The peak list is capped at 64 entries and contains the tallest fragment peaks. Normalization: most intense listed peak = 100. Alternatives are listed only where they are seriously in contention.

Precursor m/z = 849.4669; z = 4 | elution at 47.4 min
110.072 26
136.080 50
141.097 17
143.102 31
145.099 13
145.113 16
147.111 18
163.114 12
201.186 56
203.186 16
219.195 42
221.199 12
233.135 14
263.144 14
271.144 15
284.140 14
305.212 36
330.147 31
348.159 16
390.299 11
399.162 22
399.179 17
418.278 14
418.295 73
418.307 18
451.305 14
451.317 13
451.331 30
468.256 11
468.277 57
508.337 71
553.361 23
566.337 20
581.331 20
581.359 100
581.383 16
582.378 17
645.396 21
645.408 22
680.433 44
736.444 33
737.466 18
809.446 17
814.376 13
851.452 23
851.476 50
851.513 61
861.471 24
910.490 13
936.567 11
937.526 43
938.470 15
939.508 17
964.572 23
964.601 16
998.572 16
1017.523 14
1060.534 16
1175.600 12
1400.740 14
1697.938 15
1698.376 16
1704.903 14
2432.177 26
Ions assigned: 110.072: imm. H; 305.212: cleaved tag; 390.299: a1; 399.162: internal PWD; 418.295: b1; 451.317: y1; 508.337: y2; 553.361: a2; 581.359: b2; 645.396: y3; 680.433: b3; 861.471: y5; 964.572: b6
Potential peptides:
* [iTRAQ8plex]-IYVGNLPWDVDNGRLEQIFSEHGK[iTRAQ8plex] [0.90]
Formula: C140[13C]14H236N40[15N]2O44
Calculated mass: 3393.7931 Da
Precursor error: +13.4 ppm
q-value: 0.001
Order not shown by the fragments: G4-L6, P7-F19, S20-E21

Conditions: Organism: Arachis hypogaea. The sample: run type: fraction series; material: shell; extract: high-pH reversed-phase peptide fraction; itraq channels: mixed treatment conditions. Digestion protease: trypsin. The mass spectrometer was TripleTOF 5600.